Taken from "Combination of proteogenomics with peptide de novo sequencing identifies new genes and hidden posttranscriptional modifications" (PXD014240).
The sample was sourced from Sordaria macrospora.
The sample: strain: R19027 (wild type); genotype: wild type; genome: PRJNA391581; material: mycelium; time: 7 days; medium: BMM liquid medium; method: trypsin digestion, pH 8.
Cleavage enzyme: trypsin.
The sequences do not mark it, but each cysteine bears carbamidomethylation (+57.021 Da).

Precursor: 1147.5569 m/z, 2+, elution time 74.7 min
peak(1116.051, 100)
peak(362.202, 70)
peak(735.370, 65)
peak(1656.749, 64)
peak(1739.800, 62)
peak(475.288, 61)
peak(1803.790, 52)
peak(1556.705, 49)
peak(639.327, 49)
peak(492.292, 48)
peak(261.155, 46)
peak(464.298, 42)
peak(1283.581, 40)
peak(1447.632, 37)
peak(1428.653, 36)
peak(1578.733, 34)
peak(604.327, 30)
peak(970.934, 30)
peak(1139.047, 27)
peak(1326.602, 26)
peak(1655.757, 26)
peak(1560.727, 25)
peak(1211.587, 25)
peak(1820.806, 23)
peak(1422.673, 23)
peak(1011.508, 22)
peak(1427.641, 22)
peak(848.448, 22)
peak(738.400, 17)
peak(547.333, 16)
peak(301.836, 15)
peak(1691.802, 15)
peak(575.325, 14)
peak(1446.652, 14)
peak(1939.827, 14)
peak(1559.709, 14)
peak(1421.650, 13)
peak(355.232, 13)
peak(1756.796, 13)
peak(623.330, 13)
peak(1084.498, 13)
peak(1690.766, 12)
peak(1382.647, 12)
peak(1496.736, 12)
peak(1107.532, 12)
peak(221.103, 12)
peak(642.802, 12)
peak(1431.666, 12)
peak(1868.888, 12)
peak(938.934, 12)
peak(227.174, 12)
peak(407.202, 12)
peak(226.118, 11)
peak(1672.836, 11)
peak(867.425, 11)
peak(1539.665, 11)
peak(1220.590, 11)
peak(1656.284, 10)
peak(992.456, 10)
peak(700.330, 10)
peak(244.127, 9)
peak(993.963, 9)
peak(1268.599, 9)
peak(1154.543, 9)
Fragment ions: y2 = 261.155, y3 = 362.202, y4 = 475.288, y5 = 604.327, y6 = 735.370, y7 = 848.448, y8 = 1011.508, y10 = 1211.587, y11 = 1326.602, y12 = 1427.641, y13 = 1556.705, y14 = 1655.757, b2 = 227.174, b3 = 355.232, b4 = 492.292, b5 = 639.327, b6 = 738.400, b7 = 867.425, b10 = 1154.543, b11 = 1283.581, b12 = 1446.652, b13 = 1559.709, b14 = 1690.766, y2-NH3 = 244.127, y13-NH3 = 1539.665, b5-CH4SO = 575.325, b12-CH4SO = 1382.647, b12-H2O = 1428.653, a4 = 464.298, parent-NH3++ = 1139.047
Putative peptide: ILQHM[Oxidation]VETDAEYIMELTNK
Certainty: confident
Modified residues: oxidation on M5
Chemical formula: C99H160N24O34S2
Calculated mass: 2293.0970 Da
Mass error: +1.0 ppm
Matched intensity: 54%
Bond coverage: 16 of 18
Organism: Sordaria macrospora